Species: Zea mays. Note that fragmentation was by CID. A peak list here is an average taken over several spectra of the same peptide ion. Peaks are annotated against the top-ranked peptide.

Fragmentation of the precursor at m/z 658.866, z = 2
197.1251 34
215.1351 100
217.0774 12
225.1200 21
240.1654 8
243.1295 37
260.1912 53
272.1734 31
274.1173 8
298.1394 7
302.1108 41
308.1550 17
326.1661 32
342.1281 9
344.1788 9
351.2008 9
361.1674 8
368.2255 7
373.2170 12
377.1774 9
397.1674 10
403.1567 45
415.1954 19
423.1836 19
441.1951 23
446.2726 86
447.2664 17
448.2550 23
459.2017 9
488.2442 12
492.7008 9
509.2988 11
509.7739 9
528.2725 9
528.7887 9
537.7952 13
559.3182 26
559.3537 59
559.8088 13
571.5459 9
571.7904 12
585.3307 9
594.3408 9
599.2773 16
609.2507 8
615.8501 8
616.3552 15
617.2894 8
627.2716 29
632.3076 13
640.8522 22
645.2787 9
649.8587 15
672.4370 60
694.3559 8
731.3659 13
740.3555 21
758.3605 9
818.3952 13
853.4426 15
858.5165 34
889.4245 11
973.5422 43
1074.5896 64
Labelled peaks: {"260.1912": "y2", "446.2726": "y3", "559.3537": "y4", "672.4370": "y5", "858.5165": "y6", "973.5422": "y7", "1074.5896": "y8", "537.7952": "y8^2+", "594.3408": "y9^2+", "243.1295": "b2", "344.1788": "b3", "459.2017": "b4", "645.2787": "b5", "758.3605": "b6", "528.7887": "y8-18^2+", "585.3307": "y9-18^2+", "225.1200": "b2-18", "326.1661": "b3-18", "441.1951": "b4-18", "627.2716": "b5-18", "740.3555": "b6-18", "853.4426": "b7-18", "215.1351": "a2", "617.2894": "a5", "649.8587": "prec-18^2+", "217.0774": "int(TD)", "274.1173": "int(DW-28)", "302.1108": "int(DW)", "403.1567": "int(TDW)", "415.1954": "int(DWL)", "528.2725": "int(DWLL)"}
Proposed peptides:
1) ELTDWLLWLK [very strong]
Chemical formula: C65H97N13O16
Theoretical neutral mass: 1315.7176 Da
Intensity explained: 67%
Backbone bonds with an ion: 8 of 9